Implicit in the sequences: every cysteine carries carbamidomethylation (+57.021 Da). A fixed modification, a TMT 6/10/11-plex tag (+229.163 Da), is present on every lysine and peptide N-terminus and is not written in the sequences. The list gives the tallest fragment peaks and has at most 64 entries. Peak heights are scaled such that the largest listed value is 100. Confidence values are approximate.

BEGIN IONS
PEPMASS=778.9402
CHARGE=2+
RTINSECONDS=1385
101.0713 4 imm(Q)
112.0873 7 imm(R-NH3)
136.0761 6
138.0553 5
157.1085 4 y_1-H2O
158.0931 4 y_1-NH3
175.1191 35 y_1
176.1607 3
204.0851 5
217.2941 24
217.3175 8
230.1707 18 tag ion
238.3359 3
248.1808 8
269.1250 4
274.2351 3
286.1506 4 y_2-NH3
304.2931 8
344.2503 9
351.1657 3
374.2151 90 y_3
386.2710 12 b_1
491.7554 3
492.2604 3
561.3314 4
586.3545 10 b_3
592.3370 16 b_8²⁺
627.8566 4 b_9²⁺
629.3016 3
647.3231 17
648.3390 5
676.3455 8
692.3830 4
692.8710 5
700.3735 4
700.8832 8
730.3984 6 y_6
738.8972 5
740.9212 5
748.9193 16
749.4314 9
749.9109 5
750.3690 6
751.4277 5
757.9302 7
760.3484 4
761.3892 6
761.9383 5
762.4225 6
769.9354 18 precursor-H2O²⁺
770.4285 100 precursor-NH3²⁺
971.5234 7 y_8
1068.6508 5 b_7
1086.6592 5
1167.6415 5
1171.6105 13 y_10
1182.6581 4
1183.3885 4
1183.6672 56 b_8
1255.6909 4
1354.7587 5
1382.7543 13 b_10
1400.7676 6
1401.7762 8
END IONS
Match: RAEQLLQDAQR [98%]
Formula: C62[13C]4H114N21[15N]O21 | Calculated mass: 1555.8633 Da | Cleavages seen: 7 of 10 | Species: Rattus norvegicus | Measured neutral mass: 1555.866 Da

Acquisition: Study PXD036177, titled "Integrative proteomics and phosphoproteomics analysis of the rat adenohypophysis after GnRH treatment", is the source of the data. The specimen is from Rattus norvegicus. Sample conditions: material: adenohypophysis; multiplexed conditions: negative control and GnRH (gonadorelin) treated. The enzyme used for digestion was trypsin. Data were collected with HCD fragmentation on Q Exactive HF.